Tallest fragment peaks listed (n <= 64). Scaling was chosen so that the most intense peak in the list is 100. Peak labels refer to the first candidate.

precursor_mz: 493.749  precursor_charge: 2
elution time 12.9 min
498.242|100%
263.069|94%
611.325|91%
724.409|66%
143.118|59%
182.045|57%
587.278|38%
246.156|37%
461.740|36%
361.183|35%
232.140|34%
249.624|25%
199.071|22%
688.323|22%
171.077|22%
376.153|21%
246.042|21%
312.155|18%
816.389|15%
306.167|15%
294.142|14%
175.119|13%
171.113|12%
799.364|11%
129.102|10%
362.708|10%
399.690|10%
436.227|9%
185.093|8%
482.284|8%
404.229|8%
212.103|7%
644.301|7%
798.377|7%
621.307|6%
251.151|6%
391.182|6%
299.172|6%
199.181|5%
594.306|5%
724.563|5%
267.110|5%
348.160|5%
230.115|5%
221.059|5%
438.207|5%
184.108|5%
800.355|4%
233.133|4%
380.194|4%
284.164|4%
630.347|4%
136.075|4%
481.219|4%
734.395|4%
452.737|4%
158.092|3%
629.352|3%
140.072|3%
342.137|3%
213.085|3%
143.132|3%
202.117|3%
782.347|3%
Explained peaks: y1 = 175.119, y2 = 246.156, y3 = 361.183, y5 = 587.278, y5^2 = 294.142, y6 = 688.323, y7 = 816.389, b2 = 171.113, b3 = 299.172, y1-NH3 = 158.092, y7-H2O = 798.377, y7-NH3 = 799.364, y7-H2O^2 = 399.690, a2 = 143.118
Proposed sequence: GIQTPEDAR (0.99)
Molecular formula: C40H67N13O16
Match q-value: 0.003

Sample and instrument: Proteolysis was carried out with trypsin. Instrument: Q Exactive HF.